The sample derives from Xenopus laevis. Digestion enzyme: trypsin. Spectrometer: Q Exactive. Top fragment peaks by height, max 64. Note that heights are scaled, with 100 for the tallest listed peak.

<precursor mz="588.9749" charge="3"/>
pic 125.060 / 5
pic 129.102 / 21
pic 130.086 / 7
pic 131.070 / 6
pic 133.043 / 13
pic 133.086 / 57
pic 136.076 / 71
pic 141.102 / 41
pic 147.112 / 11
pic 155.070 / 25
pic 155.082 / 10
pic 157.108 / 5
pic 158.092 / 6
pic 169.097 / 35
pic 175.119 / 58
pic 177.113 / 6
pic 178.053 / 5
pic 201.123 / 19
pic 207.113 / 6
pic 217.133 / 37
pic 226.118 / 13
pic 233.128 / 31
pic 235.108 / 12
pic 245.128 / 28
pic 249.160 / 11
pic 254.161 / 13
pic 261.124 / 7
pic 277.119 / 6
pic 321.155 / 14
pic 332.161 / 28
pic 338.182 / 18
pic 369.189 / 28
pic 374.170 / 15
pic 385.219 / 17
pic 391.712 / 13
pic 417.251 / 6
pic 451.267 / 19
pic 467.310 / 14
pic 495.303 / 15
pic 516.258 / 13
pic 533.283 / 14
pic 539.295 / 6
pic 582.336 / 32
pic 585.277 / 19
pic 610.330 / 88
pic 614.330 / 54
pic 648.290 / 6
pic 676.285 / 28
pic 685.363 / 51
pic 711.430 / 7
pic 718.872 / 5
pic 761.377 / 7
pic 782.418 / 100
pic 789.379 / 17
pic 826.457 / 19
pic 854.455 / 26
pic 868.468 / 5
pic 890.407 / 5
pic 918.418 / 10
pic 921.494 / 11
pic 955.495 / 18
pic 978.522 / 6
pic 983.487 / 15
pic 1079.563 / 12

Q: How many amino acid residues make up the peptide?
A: Residues: 15.

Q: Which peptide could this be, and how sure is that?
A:
1) DIRPGAPFEPAYIYR (prob. 0.99)

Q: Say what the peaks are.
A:
mz,ion
782.418,y6
610.330,b6
136.076,Y immonium
175.119,y1
614.330,y4
685.363,y5
141.102,int. AP-CO
217.133,int. PF-CO
169.097,int. AP
582.336,a6
233.128,b4-NH3²⁺
332.161,int. PAY
245.128,int. PF
854.455,b8
826.457,a8
201.123,a2
451.267,y3
338.182,y2
955.495,a9
385.219,b3
983.487,b9
374.170,int. PFE
321.155,y2-NH3
391.712,y6²⁺
226.118,int. PGA
254.161,int. RP
235.108,int. AY
155.082,int. PG
539.295,b5
158.092,y1-NH3
277.119,int. FE
207.113,int. AY-CO
157.108,y1-H2O

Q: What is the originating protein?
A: Ubiquitin carboxyl-terminal hydrolase 10-A (usp10-a, Q2NL57), residues 485 to 499; it is shared, with other genes numbering 1.

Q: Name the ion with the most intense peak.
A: At m/z 782.418 the ion is y6, which denotes the last 6 residues (PAYIYR), charge 1+.